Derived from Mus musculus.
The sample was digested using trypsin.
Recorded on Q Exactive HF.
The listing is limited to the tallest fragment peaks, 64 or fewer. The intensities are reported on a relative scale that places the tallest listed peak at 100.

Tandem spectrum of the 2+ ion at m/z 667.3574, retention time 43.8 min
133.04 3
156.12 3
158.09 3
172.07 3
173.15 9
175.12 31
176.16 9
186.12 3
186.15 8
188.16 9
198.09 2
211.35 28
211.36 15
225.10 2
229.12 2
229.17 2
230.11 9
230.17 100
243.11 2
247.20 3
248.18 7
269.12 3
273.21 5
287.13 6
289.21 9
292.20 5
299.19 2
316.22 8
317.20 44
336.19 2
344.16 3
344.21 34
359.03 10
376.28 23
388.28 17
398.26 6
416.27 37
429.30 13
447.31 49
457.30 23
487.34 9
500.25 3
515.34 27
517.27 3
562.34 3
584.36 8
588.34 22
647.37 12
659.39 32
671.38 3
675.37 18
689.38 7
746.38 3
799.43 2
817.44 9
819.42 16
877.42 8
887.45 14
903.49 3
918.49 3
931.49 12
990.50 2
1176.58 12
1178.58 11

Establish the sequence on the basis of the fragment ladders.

The precursor ion (m/z 667.3574, charge 2+) has a neutral mass of 1332.700 Da.

From a start of water plus a proton (19.018), the y ions read from the C-terminal end:
y1 175.12: +156.10 = R
y(n) 517.27: +342.15 = an open gap
y(n) 746.38: +229.11 = a gap consistent with Q + T
y(n) 877.42: +131.04 = M
y(n) 990.50: +113.08 = L/I
End of the y ladder to MH+: 343.21 = N with the terminal +229.16

b series, reading in from the N-terminus, initial value a proton (1.007):
b1 344.21: +343.20 = N with the terminal +229.16
b2 457.30: +113.09 = L/I
b3 588.34: +131.04 = M
b4 689.38: +101.04 = T
b5 817.44: +128.06 = Q
b6 931.49: +114.05 = N
From the final b ion to the whole peptide (MH+ minus water): 384.21 = an open gap

Between the cleavages of b 931.49 and y 175.12, by the precursor mass: 228.10 = a gap consistent with D + L/I, or E + V, or M + P, or N + N

What the steps support is (tmt)-NLMTQN(228.10 Da)R; they leave the rest open. Any L could be I.

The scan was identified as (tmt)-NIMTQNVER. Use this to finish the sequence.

228.10: VE, 228.111 by calculation
Its calculated mass is 1332.702 Da, and the precursor gives 1332.700.

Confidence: near certain, 99%
What each peak is: 158.09: y_1-NH3 | 175.12: y_1 | 230.17: intact tag | 287.13: y_2-NH3 | 316.22: a_1 | 344.16: internal-TQN | 344.21: b_1 | 429.30: a_2 | 457.30: b_2 | 500.25: y_4-NH3 | 517.27: y_4 | 588.34: b_3 | 671.38: b_4-H2O | 689.38: b_4 | 746.38: y_6 | 799.43: b_5-H2O | 817.44: b_5 | 877.42: y_7 | 903.49: a_6 | 931.49: b_6 | 990.50: y_8